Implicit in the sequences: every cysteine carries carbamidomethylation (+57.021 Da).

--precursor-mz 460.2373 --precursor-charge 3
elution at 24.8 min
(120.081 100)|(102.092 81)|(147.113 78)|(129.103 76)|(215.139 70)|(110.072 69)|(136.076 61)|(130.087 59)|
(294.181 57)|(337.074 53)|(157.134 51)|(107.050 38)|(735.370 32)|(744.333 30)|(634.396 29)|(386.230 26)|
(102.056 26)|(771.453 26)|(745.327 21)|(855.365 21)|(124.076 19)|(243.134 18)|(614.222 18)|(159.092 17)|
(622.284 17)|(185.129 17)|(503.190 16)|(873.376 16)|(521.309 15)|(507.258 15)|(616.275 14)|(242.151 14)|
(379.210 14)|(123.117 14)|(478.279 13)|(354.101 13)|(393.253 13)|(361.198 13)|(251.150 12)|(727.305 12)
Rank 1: LEDSYHLQVFK
Reliability: firm, 99%
Could also be: n/a
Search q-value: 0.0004
Observed mass: 1377.690 Da
Order taken from the database: L1-E2, D3-Y5
Assigned peaks:
mz,ion
120.081,immonium F
147.113,y1
129.103,y1-H2O
215.139,a2
110.072,immonium H
136.076,immonium Y
130.087,y1-NH3
294.181,y2
634.396,y5
386.230,y6 2+
102.056,immonium E
771.453,y6
243.134,b2
503.190,int(DSYH)
521.309,y4
242.151,int(LQ)
379.210,int(HLQ)
478.279,int(HLQV)
393.253,y3
251.150,int(HL)
727.305,b6-H2O

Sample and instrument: For digestion, trypsin was used. Instrument: Q Exactive HF; fragmentation: HCD.